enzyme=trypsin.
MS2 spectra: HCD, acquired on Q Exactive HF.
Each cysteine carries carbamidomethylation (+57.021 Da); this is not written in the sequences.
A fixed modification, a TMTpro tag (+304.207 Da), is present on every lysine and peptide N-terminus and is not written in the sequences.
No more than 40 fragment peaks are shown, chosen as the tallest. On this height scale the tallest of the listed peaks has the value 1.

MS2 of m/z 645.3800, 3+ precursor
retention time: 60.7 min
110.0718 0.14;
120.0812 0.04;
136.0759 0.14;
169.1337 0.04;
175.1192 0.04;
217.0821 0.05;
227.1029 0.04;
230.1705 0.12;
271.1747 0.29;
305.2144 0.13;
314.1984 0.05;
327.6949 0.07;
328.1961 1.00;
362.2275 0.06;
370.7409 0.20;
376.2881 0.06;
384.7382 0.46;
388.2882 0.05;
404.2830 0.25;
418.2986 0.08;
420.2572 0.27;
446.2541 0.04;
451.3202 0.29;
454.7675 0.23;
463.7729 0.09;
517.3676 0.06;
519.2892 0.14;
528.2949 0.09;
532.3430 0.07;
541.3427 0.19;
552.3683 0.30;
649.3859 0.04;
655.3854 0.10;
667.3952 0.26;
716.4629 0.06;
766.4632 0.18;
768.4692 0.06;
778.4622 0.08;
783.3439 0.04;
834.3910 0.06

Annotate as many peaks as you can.
110.07 imm(H), 217.08 int(SE), 271.17 b2 2+, 305.21 intact tag, 328.20 b3 2+, 376.29 a1, 384.74 b4 2+, 404.28 b1, 420.26 b5 2+, 451.32 y1, 454.77 b6-H2O 2+, 463.77 b6 2+, 519.29 b7-H2O 2+, 528.29 b7 2+, 541.34 b2, 552.37 y2, 649.39 y3-H2O, 655.39 b3, 667.40 y3, 766.46 y4, 768.47 b4

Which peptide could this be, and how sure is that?
1) VHNLASEIVDTK (confidence 0.99)

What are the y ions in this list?
y1, y2, y3 and y4.

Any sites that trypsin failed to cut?
Missed sites: 0.

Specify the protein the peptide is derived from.
Putative ion channel POLLUX-like 1 (At5g02940, Q8VZM7), residues 680 to 691; it is shared, with other genes numbering 3.

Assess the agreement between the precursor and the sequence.
With a calculated m/z of 645.3783, the error comes to +2.7 ppm.